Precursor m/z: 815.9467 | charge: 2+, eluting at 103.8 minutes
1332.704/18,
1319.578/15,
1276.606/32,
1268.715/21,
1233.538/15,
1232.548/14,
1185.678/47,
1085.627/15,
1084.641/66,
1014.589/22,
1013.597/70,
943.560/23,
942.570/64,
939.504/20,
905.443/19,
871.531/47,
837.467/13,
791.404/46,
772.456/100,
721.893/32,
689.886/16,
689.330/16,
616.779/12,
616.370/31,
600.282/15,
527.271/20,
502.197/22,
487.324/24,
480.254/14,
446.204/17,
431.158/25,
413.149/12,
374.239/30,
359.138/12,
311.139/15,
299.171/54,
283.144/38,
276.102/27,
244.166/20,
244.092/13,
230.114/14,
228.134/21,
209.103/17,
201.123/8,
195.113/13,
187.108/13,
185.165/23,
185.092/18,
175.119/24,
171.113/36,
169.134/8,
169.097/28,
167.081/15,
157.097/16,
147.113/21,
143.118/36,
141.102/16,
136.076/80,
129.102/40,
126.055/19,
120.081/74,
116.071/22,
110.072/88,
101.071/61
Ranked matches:
* AVQM[Oxidation]TAAAVGVELNLK | 99%
Modifications: oxidation on M4
Precursor mass error: +1.7 ppm
Cleavages seen: 12 of 15
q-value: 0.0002
Observed mass: 1629.879 Da
Stretches of unproven order: A1-V2, G10-V11, N14-L15
Annotated peaks:
1332.704/18 "y13",
1319.578/15 "?",
1276.606/32 "?",
1268.715/21 "y13-CH4SO",
1233.538/15 "?",
1232.548/14 "?",
1185.678/47 "y12",
1085.627/15 "?",
1084.641/66 "y11",
1014.589/22 "?",
1013.597/70 "y10",
943.560/23 "?",
942.570/64 "y9",
939.504/20 "?",
905.443/19 "?",
871.531/47 "y8",
837.467/13 "?",
791.404/46 "?",
772.456/100 "y7",
721.893/32 "y14-H2O²⁺",
689.886/16 "?",
689.330/16 "b7",
616.779/12 "?",
616.370/31 "y5",
600.282/15 "b6-H2O",
527.271/20 "?",
502.197/22 "?",
487.324/24 "y4",
480.254/14 "?",
446.204/17 "b4",
431.158/25 "?",
413.149/12 "?",
374.239/30 "y3",
359.138/12 "?",
311.139/15 "?",
299.171/54 "b3",
283.144/38 "?",
276.102/27 "?",
244.166/20 "?",
244.092/13 "?",
230.114/14 "?",
228.134/21 "internal AVG",
209.103/17 "?",
201.123/8 "?",
195.113/13 "?",
187.108/13 "?",
185.165/23 "?",
185.092/18 "?",
175.119/24 "?",
171.113/36 "b2",
169.134/8 "?",
169.097/28 "?",
167.081/15 "?",
157.097/16 "?",
147.113/21 "y1",
143.118/36 "a2",
141.102/16 "?",
136.076/80 "?",
129.102/40 "y1-H2O",
126.055/19 "?",
120.081/74 "?",
116.071/22 "?",
110.072/88 "?",
101.071/61 "immonium Q"

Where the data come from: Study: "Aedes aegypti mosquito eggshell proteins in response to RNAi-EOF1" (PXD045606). Organism: Aedes aegypti aegypti. Experimental condition: material: eggshell from mature ovarian follicles; extract: 6 M guanidine hydrochloride extraction, gel band; time: 4 days after blood meal. Proteins were proteolysed with trypsin. Which instrument? Q Exactive Plus.